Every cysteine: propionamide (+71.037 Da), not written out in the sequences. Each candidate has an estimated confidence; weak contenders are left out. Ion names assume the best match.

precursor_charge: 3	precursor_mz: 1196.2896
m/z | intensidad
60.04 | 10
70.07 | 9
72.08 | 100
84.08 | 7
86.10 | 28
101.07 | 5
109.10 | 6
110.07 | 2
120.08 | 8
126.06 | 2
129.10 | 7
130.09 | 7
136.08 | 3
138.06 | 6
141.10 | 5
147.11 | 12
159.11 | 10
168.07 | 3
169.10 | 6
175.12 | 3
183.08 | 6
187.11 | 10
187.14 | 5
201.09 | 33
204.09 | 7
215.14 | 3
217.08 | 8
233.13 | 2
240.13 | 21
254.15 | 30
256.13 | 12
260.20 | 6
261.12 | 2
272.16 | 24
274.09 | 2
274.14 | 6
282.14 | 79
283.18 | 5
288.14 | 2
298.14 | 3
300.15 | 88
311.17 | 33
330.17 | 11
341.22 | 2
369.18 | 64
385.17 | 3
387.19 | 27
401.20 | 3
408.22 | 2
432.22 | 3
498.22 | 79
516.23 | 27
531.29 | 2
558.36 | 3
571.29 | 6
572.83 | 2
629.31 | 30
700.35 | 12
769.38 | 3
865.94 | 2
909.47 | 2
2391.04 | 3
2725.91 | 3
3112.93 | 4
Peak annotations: 147.11: y1 +K | 260.20: y2 +I | 187.14: y3++ +L | 558.36: y5 +NA | 572.83: y10++ | 201.09: b2 +(ac)-AS | 300.15: b3 +V | 387.19: b4 +S | 516.23: b5 +E | 629.31: b6 +L | 700.35: b7 +A | 129.10: y1-H2O | 130.09: y1-NH3 | 183.08: b2-H2O | 282.14: b3-H2O | 369.18: b4-H2O | 498.22: b5-H2O | 272.16: a3 | 159.11: int. SV-CO | 169.10: int. SV-H2O | 187.11: int. SV | 217.08: int. SE | 256.13: int. SVS-H2O | 274.14: int. SVS | 288.14: int. CI | 330.17: int. SEL | 401.20: int. SELA | 60.04: Imm-S | 72.08: Imm-V | 84.08: Imm-K-NH3 | 86.10: Imm-L/I | 110.07: Imm-H | 136.08: Imm-Y
Candidates: {"(ac)-ASVSELACIYSALILHDDEVTVTEDKINALIK": 0.90}
PTMs: acetylation on the N-terminus | Monoisotopic mass: 3585.8488 Da | Cleavages seen: 11 of 31 | From protein: Large ribosomal subunit protein P1 (RPLP1, P05386) | Protein positions: 2-33 | Neutral mass: 3585.847 Da

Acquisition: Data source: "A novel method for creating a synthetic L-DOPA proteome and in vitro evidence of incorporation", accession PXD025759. The sample analysed here came from Homo sapiens. Sample conditions: strain: SH-SY5Y; material: cell lysate tryptic digest (pooled, untreated cells); treatment: none (unconverted control digest); dose: none. The peptides result from digestion with trypsin. Data were collected on Q Exactive.